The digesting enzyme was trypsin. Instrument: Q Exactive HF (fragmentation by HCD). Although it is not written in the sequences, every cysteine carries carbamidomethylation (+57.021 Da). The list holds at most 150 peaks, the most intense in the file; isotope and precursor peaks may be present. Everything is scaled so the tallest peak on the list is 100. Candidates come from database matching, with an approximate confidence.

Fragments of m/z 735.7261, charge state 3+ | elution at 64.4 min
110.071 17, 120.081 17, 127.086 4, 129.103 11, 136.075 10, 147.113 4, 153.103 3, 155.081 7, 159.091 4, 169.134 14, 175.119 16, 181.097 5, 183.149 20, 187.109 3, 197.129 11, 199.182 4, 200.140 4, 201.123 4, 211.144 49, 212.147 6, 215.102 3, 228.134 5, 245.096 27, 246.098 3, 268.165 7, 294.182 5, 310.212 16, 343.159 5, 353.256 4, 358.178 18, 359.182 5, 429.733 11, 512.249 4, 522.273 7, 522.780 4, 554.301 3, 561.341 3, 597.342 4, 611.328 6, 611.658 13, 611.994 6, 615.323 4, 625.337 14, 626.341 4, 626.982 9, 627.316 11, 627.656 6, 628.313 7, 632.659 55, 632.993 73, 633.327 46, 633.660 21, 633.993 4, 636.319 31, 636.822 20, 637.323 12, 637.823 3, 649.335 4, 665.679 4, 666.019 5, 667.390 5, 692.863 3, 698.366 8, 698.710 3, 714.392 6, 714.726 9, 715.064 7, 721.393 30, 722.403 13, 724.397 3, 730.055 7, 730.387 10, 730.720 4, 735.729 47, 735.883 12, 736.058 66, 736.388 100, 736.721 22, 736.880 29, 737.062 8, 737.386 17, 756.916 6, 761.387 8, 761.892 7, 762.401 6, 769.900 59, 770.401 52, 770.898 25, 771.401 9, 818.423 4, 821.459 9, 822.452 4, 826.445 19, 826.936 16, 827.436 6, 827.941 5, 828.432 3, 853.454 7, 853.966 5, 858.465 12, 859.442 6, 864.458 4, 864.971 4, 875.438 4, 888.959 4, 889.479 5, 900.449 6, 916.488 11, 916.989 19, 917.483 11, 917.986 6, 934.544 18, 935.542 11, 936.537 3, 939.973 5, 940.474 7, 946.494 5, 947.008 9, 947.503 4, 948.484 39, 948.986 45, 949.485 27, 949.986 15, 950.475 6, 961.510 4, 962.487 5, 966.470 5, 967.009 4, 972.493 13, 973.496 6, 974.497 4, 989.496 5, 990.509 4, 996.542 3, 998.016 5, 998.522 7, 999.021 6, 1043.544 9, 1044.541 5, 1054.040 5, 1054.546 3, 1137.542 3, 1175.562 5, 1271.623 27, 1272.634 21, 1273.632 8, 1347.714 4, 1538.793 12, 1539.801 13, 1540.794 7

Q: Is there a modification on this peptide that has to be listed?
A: Yes. On the peptide: oxidation on M5.

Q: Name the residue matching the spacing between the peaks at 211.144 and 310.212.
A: Gap 99.068: valine (V), residue mass 99.068.

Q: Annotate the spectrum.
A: precursor^3 M+2 = 736.388, y17^3 M+1 = 632.993, precursor^3 M+1 = 736.058, y14^2 = 769.900, y17^3 = 632.659, y14^2 M+1 = 770.401, b2 = 211.144, precursor^3 = 735.729, y17^3 M+2 = 633.327, y17^2 M+1 = 948.986, y17^2 = 948.484, y11^2 = 636.319, y6 = 721.393, internal PM(+15.99) = 245.096, y11 = 1271.623, y17^2 M+2 = 949.485, y14^2 M+2 = 770.898, precursor^3 M+3 = 736.721, y17^3 M+3 = 633.660, y11 M+1 = 1272.634, y11^2 M+1 = 636.822, a2 = 183.149, y15^2 = 826.445, y17-CH4SO^2 M+1 = 916.989, internal PM(+15.99)L = 358.178, b9 = 934.544, H immonium = 110.071, b3 = 310.212, y1 = 175.119, y17^2 M+3 = 949.986, internal PM(+15.99)LPGL = 625.337, internal PV-CO = 169.134, y6 M+1 = 722.403, y8 = 972.493, y14 M+1 = 1539.801, y7 = 858.465, y11^2 M+2 = 637.323, y14 = 1538.793, internal PV = 197.129, y17-CH4SO^2 = 916.488, b9 M+1 = 935.542, y7^2 = 429.733, y17-CH4SO^2 M+2 = 917.483, precursor-NH3^3 M+1 = 730.387, Y immonium = 136.075, y14^2 M+3 = 771.401, y9 = 1043.544, b8 = 821.459, precursor-CH4SO^3 M+1 = 714.726, y14-NH3^2 = 761.387, y11 M+2 = 1273.632, y9^2 = 522.273, internal LPG = 268.165, precursor-NH3^3 = 730.055, y14 M+2 = 1540.794, precursor-CH4SO^3 M+2 = 715.064, y14-NH3^2 M+1 = 761.892, y18^2 M+1 = 998.522, y17-NH3^2 M+1 = 940.474, internal PG = 155.081, precursor-CH4SO^3 = 714.392, y18^2 M+2 = 999.021, b2 M+1 = 212.147, y8 M+1 = 973.496, y14-NH3^2 M+2 = 762.401, y17-CH4SO^2 M+3 = 917.986, y18^2 = 998.016, y17-NH3^2 = 939.973, y9 M+1 = 1044.541, y18-NH3^2 = 989.496, internal PVP = 294.182, internal PM(+15.99)L M+1 = 359.182, y18^3 M+1 = 666.019, b6 = 667.390, internal PM(+15.99)LPGL M+1 = 626.341, precursor-NH3^3 M+2 = 730.720, b13 = 1347.714, y8 M+2 = 974.497, y18^3 = 665.679, internal PG-CO = 127.086, y12^2 = 692.863, b5 = 554.301, y11^2 M+3 = 637.823, internal PM(+15.99) M+1 = 246.098, b9 M+2 = 936.537

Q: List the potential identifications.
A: IPVPM(+15.99)LPGLPMANHGNYIVR, 99%